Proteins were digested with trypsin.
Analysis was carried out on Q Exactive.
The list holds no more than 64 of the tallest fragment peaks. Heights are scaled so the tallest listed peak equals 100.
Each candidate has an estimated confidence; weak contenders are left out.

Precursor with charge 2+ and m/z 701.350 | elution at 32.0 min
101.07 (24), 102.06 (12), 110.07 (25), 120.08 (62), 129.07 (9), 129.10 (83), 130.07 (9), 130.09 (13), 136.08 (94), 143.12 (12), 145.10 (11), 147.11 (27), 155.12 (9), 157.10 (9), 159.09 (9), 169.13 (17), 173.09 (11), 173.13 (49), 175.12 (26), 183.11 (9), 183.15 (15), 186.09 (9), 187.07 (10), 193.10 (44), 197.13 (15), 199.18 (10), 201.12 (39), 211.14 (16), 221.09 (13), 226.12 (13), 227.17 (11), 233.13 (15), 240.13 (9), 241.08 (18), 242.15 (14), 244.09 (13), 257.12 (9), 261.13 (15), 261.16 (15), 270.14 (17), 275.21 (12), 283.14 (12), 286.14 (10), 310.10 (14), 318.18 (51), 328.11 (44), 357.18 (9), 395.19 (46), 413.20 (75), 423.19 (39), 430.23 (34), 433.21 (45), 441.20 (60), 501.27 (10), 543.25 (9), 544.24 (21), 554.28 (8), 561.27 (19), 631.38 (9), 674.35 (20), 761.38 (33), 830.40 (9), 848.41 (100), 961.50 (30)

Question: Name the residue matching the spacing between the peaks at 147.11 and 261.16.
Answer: A gap of 114.05 fits asparagine (N), residue mass 114.04.

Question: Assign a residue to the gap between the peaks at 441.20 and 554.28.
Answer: That is a gap of 113.08, so it matches leucine or isoleucine (L/I) (residue mass 113.08).

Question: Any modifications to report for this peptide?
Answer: Yes. What should be reported: cyclisation to pyroglutamate on the N-terminus.

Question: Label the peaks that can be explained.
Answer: 101.07: Imm-Q | 102.06: Imm-E | 129.10: y1-18 | 130.09: y1-17 | 147.11: y1 | 241.08: b2 | 261.16: y2 | 310.10: b3-18 | 318.18: y3 | 328.11: b3 | 357.18: int LQD | 413.20: a4 | 423.19: b4-18 | 433.21: y4 | 441.20: b4 | 543.25: y5-18 | 544.24: y5-17 | 554.28: b5 | 561.27: y5 | 674.35: y6 | 761.38: y7 | 830.40: y8-18 | 848.41: y8 | 961.50: y9

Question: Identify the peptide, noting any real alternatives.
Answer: (-17.03)-QESLLSSLQDGNK
Estimated confidence: 99%

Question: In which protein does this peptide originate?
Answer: Lipoprotein (NITMOv2_3711, A0A0K2GGL1), residues 55 to 67.

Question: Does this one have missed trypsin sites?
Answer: There are none.